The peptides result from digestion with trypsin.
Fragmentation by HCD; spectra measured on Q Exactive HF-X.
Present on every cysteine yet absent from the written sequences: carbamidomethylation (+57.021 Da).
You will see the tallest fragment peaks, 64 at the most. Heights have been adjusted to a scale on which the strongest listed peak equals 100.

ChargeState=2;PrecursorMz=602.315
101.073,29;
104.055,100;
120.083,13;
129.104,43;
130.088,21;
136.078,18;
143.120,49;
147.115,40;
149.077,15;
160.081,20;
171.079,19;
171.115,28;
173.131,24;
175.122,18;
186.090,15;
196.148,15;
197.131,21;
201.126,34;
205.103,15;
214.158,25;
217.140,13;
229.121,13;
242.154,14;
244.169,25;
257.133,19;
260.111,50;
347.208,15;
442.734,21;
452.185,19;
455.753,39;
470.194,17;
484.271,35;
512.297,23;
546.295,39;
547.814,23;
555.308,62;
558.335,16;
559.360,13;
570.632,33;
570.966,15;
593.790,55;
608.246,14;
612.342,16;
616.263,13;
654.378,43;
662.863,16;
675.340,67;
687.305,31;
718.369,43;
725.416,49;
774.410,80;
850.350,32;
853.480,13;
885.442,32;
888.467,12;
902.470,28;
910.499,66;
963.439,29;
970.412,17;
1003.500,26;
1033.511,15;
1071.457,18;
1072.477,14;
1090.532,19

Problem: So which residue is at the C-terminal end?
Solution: K, that is, lysine.

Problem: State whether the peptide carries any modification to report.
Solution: No, nothing to report.

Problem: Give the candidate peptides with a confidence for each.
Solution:
* GLMQVEGDQVK: high

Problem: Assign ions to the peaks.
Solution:
* 101.073 = immonium Q
* 104.055 = immonium M
* 129.104 = y1-H2O
* 130.088 = y1-NH3
* 143.120 = a2
* 147.115 = y1
* 171.115 = b2
* 442.734 = y8-H2O^2
* 546.295 = y5
* 675.340 = y6
* 774.410 = y7
* 885.442 = y8-NH3
* 902.470 = y8
* 1033.511 = y9

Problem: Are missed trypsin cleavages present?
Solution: None present.

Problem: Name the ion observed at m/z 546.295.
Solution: At m/z 546.295: y5, corresponding to the last 5 residues (GDQVK), charge 1+.